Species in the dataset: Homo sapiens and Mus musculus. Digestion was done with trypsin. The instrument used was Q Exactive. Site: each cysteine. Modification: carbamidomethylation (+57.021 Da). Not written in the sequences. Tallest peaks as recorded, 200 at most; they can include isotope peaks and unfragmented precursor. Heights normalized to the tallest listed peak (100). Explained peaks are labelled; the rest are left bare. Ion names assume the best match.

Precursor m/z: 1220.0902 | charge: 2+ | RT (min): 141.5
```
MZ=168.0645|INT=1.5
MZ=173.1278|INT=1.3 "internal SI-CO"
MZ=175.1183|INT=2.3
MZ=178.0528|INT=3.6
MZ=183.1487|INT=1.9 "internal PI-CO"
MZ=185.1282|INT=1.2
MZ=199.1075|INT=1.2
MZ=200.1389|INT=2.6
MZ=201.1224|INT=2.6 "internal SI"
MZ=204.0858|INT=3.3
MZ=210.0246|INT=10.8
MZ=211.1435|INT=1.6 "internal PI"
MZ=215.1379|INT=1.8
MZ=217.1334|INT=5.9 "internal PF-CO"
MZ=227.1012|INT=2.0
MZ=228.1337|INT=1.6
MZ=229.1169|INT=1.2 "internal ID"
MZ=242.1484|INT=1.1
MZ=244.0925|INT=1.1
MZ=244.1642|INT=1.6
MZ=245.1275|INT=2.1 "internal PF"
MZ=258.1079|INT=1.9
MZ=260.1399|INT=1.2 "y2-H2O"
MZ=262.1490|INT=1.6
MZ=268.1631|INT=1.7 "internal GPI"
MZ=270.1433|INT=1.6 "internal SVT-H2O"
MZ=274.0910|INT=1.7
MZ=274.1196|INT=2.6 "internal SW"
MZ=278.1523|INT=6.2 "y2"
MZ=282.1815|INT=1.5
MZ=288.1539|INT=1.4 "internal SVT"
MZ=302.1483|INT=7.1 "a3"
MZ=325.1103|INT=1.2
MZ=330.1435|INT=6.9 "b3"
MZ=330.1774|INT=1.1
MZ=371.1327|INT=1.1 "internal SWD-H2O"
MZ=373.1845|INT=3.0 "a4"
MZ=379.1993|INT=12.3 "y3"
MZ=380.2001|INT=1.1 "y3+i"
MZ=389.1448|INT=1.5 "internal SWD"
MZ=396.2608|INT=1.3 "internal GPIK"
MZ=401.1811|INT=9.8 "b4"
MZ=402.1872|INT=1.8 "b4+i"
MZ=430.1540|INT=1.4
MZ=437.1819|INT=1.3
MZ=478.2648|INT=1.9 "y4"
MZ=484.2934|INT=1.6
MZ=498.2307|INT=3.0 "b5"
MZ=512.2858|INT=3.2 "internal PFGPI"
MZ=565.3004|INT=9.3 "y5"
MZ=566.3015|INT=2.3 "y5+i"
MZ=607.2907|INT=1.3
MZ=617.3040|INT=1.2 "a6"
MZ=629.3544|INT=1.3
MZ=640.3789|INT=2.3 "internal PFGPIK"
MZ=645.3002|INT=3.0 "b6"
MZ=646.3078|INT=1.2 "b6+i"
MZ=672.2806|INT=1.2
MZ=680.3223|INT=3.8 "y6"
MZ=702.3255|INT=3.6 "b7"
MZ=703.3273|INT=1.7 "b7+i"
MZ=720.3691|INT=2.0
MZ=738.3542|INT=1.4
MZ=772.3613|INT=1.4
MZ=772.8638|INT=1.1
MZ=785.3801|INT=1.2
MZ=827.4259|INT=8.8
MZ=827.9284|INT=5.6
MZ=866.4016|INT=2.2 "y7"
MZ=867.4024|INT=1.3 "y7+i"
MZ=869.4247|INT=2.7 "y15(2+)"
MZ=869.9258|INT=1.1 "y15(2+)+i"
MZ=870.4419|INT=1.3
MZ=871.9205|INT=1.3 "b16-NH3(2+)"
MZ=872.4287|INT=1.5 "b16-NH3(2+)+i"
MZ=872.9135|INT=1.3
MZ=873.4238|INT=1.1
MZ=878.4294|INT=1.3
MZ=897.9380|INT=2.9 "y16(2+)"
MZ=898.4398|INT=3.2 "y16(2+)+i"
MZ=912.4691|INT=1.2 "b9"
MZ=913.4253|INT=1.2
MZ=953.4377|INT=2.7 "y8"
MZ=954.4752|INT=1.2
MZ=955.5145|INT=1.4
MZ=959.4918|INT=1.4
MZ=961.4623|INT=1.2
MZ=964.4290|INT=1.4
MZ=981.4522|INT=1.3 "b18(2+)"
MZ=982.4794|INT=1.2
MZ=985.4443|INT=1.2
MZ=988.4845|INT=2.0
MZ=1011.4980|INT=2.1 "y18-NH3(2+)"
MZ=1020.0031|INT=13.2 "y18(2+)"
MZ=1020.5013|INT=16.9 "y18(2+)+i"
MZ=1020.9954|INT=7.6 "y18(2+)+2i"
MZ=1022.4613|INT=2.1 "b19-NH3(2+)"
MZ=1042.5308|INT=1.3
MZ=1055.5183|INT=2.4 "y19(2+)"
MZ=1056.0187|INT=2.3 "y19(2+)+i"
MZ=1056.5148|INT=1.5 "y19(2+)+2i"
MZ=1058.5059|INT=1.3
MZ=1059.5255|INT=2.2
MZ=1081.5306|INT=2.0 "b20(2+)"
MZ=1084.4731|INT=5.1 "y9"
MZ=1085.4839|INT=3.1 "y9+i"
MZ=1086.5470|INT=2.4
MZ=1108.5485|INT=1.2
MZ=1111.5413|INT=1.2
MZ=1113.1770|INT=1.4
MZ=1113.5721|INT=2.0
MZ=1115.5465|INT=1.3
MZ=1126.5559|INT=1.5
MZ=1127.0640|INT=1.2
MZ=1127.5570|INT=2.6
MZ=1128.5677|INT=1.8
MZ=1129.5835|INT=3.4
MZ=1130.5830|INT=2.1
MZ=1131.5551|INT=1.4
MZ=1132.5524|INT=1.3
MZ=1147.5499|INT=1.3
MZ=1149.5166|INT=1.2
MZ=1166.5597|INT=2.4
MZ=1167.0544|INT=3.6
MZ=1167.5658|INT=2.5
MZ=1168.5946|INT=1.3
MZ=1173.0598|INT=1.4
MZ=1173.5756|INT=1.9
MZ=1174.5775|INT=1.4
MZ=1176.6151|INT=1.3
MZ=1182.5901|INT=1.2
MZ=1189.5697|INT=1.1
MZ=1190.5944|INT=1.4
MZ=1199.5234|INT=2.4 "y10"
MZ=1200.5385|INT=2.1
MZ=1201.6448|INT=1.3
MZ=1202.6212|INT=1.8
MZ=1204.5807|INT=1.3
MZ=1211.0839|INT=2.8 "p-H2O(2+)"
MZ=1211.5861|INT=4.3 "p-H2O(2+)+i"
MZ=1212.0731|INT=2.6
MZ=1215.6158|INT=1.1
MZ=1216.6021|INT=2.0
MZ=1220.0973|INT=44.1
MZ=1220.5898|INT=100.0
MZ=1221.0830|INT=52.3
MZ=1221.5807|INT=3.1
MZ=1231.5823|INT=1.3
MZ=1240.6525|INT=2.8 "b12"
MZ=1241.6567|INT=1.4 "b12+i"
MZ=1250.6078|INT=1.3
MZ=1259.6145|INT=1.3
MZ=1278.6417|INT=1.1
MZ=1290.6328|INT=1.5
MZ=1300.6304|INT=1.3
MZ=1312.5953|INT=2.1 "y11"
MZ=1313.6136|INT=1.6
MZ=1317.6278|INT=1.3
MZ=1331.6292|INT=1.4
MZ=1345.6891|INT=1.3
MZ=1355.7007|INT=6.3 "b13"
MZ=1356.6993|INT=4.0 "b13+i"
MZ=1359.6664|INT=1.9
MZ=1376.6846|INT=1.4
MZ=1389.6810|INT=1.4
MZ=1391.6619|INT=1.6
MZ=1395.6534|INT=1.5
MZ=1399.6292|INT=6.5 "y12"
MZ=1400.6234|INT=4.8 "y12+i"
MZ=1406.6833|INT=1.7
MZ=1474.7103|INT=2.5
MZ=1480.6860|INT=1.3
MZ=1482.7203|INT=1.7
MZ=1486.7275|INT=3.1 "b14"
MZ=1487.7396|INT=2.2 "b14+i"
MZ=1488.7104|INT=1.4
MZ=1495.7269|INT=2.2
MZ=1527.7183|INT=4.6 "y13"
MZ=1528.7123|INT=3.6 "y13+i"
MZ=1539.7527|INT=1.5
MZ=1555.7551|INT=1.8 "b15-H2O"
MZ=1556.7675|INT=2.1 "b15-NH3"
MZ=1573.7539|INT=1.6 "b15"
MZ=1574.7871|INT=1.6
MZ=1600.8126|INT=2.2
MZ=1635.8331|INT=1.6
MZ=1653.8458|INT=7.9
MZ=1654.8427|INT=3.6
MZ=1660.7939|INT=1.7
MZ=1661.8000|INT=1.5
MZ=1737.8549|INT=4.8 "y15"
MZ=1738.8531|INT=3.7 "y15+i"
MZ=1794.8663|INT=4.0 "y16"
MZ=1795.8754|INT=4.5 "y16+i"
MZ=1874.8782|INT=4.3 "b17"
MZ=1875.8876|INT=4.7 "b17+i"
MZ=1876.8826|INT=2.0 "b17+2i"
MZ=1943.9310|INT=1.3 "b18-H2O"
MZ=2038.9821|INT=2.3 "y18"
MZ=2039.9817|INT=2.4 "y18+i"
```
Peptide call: [Gln->pyro-Glu]-QAFAPFGPIKSIDMSWDSVTMK
Reliability: 99%
Calculated mass: 2438.1650 Da
Share of listed intensity explained: 41%
Bonds covered: 17 of 21
Precursor neutral mass: 2438.166 Da